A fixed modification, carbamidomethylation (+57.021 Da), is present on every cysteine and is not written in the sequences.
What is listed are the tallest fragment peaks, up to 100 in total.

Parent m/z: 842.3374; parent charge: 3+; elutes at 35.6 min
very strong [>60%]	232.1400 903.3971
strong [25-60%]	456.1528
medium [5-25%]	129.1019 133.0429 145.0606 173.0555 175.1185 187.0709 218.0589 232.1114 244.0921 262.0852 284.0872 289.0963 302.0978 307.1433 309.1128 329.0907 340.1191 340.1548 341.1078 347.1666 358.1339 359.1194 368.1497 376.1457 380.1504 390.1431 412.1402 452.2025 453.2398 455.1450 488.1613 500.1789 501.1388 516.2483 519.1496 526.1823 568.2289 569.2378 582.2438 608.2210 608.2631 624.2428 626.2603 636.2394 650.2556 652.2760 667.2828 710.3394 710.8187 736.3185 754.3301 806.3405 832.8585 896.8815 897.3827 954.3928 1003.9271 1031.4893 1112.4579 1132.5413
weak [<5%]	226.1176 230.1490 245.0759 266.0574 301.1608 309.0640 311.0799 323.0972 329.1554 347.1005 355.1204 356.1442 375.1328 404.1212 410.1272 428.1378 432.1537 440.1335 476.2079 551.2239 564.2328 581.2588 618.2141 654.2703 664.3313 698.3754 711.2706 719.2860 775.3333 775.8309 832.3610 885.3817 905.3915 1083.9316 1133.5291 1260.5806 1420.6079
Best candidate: DGEGCVDENECQTKPGICEN[Deamidated]GR - 99%
Molecular formula: C96H153N31O43S3; Precursor mass error: +0.1 ppm; Intensity explained: 54%
Marked peaks: 175.1185 = y1+, 232.1400 = y2+, 347.1666 = y3+, 476.2079 = y4+, 636.2394 = y5+, 806.3405 = y7+, 903.3971 = y8+, 452.2025 = y8++, 1031.4893 = y9+, 516.2483 = y9++, 1132.5413 = y10+, 710.8187 = y12++, 775.3333 = y13++, 832.3610 = y14++, 896.8815 = y15++, 954.3928 = y16++, 1003.9271 = y17++, 1112.4579 = y19++, 173.0555 = b2+, 302.0978 = b3+, 359.1194 = b4+, 519.1496 = b5+, 618.2141 = b6+, 329.1554 = y3-H2O+, 885.3817 = y8-H2O+, 284.0872 = b3-H2O+, 341.1078 = b4-H2O+, 501.1388 = b5-H2O+, 145.0606 = a2+, 187.0709 = internal-GE, 218.0589 = internal-GC, 230.1490 = internal-TK, 244.0921 = internal-EN, 245.0759 = internal-DE, 289.0963 = internal-CQ, 329.0907 = internal-EGC-H2O, 347.1005 = internal-EGC, 375.1328 = internal-CVD, 390.1431 = internal-CQT, 404.1212 = internal-NEC, 432.1537 = internal-GCVD, 488.1613 = internal-DENE, 133.0429 = C(cam) immonium, 775.8309 = y13++ M+1, 832.8585 = y14++ M+1, 897.3827 = y15++ M+1

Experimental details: The sample comes from Homo sapiens. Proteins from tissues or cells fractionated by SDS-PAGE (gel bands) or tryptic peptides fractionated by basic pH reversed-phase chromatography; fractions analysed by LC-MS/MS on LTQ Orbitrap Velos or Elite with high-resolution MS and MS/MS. Experimental condition: clinical group: histologically normal; time: adult; material: gallbladder; extract: basic reversed-phase peptide fractionation; method: basic reversed-phase fractionation, LTQ Orbitrap Elite; fraction: 09. Fragmented using HCD.